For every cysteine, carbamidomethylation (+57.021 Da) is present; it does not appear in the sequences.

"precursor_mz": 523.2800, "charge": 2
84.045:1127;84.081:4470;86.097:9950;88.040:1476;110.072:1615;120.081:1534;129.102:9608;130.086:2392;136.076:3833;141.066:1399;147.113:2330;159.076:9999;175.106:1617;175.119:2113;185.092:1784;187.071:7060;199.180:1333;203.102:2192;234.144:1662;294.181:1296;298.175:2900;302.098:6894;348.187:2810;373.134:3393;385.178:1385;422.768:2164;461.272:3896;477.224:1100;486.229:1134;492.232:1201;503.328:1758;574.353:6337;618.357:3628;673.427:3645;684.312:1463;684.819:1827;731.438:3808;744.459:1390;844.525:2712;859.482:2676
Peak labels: 84.08 -> immonium K-17, 86.10 -> immonium L/I, 88.04 -> a1, 129.10 -> y1-18, 130.09 -> y1-17, 147.11 -> y1, 159.08 -> a2, 187.07 -> b2, 234.14 -> y2, 302.10 -> b3, 348.19 -> y3, 373.13 -> b4, 461.27 -> y4, 574.35 -> y5, 673.43 -> y6, 744.46 -> y7, 859.48 -> y8
Sequence: DADAVILNSK, secure
Monoisotopic mass: 1044.5451 Da
Precursor mass error: +0.3 ppm
Intensity explained: 64%
Protein: N-acetylglucosamine-6-phosphate deacetylase (BATR1942_15410, A0ABM5M1L3)
Residues: 365-374
Observed mass: 1044.545 Da
Order not shown by the fragments: D1-A2
Likely also present: TTLLDSIRK [z=2] - 203.10 -> b2, 503.33 -> y4, 618.36 -> y5, 731.44 -> y6, 844.53 -> y7

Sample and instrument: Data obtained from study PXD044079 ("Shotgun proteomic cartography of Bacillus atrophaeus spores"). Sample: Bacillus atrophaeus ATCC 9372. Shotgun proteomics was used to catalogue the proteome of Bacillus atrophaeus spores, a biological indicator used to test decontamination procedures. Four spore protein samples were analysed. Sample conditions: strain: ATCC 9372; material: spores; extract: SDS-PAGE single band, trypsin digest. Proteolysis was carried out with trypsin. Data were collected on Q Exactive HF.